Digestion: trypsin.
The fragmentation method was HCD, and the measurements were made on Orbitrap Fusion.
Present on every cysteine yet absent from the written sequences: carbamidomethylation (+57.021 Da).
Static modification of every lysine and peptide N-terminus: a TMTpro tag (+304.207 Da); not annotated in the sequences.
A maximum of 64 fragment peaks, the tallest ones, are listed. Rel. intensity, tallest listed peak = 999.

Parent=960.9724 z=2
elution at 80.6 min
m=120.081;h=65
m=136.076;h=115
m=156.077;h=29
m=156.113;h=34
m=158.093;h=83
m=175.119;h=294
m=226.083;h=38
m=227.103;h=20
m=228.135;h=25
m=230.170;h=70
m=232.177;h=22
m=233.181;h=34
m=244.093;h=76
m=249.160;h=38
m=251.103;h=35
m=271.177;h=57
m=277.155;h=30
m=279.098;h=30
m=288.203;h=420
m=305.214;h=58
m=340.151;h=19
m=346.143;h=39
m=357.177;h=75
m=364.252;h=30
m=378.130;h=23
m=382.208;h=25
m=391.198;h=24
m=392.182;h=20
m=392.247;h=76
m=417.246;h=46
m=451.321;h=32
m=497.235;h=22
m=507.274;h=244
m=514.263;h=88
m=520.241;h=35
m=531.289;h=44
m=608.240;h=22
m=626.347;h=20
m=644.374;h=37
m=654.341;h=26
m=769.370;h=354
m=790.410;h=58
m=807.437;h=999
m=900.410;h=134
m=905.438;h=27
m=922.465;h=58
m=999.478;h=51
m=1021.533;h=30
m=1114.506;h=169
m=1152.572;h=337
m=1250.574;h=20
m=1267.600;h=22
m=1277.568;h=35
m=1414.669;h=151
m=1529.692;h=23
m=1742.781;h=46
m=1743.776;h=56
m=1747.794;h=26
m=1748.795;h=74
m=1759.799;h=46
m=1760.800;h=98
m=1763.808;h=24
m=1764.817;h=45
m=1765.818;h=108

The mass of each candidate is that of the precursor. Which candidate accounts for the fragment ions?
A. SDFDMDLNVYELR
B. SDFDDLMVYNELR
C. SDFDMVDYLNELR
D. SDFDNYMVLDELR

Option C.

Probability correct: 0.99
Explained peaks: 807.437 [y6] | 288.203 [y2] | 769.370 [b4] | 1152.572 [y9] | 175.119 [y1] | 507.274 [b2] | 1114.506 [b7] | 1414.669 [y11] | 900.410 [b5] | 136.076 [immonium Y] | 514.263 [y4-17] | 158.093 [y1-17] | 244.093 [int(NE)] | 392.247 [b1] | 357.177 [int(LNE)] | 120.081 [immonium F] | 790.410 [y6-17] | 922.465 [y7] | 305.214 [whole tag] | 271.177 [y2-17] | 999.478 [b6] | 417.246 [y3] | 531.289 [y4] | 346.143 [int(DMV)] | 226.083 [int(NE-18)] | 249.160 [int(YL-28)] | 644.374 [y5] | 251.103 [int(DY-28)] | 520.241 [int(YLNE)] | 1277.568 [b8] | 279.098 [int(DY)] | 277.155 [int(YL)] | 1021.533 [y8] | 364.252 [a1] | 905.438 [y7-17] | 654.341 [b3] | 228.135 [int(LN)] | 391.198 [int(YLN)] | 378.130 [int(DFD)] | 1529.692 [y12] | 1267.600 [y10] | 626.347 [a3] | 1250.574 [y10-17] | 392.182 [int(DYL)]